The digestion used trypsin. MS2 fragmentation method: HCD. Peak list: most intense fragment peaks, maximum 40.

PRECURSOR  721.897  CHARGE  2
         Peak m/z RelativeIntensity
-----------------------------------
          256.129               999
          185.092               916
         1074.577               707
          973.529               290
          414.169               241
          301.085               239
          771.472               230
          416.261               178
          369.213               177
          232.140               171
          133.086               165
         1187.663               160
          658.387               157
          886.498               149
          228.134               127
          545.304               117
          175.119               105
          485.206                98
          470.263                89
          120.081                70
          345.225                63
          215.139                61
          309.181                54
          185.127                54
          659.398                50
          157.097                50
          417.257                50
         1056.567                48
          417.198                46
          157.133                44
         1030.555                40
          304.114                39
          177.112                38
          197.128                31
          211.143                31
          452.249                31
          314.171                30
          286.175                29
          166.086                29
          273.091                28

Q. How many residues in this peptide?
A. Length: 14 residues.

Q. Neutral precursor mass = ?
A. Mass (neutral) 1441.779 Da, computed as (m/z − 1.00728) × 2.

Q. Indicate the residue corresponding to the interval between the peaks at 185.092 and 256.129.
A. That is a gap of 71.037, so it matches alanine (A) (residue mass 71.037).

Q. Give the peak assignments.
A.
  175.119 y1 +R
  232.140 y2 +G
  345.225 y3 +L
  416.261 y4 +A
  545.304 y5 +E
  658.387 y6 +L
  771.472 y7 +I
  886.498 y8 +D
  973.529 y9 +S
  1074.577 y10 +T
  1187.663 y11 +I
  185.092 b2 +(+42.01)-AA
  256.129 b3 +A
  369.213 b4 +I
  470.263 b5 +T
  1056.567 y10-H2O
  452.249 b5-H2O
  157.097 a2
  228.134 a3
  157.133 int(AI-CO)
  185.127 int(AI)
  197.128 int(IT-H2O)
  215.139 int(IT)
  286.175 int(AIT)
  304.114 int(TSD)
  314.171 int(LEA)
  417.198 int(ITSD)

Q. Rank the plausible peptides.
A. (+42.01)-AAAITSDILEALGR
Confidence: almost certain, 99%

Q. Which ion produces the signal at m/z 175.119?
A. The peak at m/z 175.119 is the ion y1, which here means the last residue (R), charge 1+.

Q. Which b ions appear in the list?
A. b2, b3, b4 and b5.